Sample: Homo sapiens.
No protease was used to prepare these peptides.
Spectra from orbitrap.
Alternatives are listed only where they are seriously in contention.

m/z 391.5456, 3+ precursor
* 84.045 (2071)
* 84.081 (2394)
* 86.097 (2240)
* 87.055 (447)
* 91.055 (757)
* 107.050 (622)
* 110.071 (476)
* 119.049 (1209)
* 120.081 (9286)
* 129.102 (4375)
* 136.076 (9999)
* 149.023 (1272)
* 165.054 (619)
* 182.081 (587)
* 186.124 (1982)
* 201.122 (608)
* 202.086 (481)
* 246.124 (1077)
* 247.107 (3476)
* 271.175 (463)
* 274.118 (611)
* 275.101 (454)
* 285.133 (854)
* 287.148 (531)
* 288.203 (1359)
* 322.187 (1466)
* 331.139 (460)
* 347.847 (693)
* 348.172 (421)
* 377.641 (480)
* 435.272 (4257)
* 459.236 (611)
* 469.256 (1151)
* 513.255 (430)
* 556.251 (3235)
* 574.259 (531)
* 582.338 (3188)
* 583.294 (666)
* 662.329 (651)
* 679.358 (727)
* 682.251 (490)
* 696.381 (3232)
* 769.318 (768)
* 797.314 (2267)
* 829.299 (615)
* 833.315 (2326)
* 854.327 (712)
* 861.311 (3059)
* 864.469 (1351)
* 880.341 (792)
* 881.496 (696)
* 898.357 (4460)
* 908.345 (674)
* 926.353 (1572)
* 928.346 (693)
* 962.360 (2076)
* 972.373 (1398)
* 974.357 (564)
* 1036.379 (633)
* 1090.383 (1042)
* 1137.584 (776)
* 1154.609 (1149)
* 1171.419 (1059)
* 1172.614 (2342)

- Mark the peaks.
  * 288.20 = y2 +RI
* 435.27 = y3 +F
* 582.34 = y4 +F
* 696.38 = y5 +N
* 881.50 = y7 +GK
* 271.18 = y2-NH3
* 679.36 = y5-NH3
* 864.47 = y7-NH3
* 274.12 = b2-H2O
* 275.10 = b2-NH3
* 331.14 = b3-H2O
* 459.24 = b4-H2O
* 574.26 = b5-NH3
* 1172.61 = parent
* 84.05 = imm(Q-NH3)
* 84.08 = imm(K-NH3)
* 86.10 = imm(L/I)
* 87.06 = imm(N)
* 120.08 = imm(F)
* 136.08 = imm(Y)

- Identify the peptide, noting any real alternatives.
  QYGKNFFRI - 0.99

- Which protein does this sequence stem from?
  Arginine-glutamic acid dipeptide repeats protein (RERE, Q9P2R6), residues 410 to 418.

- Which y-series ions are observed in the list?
  y2, y3, y4, y5 and y7.

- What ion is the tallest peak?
  m/z: 136.076 | Ion: imm(Y) | Description: the immonium ion of tyrosine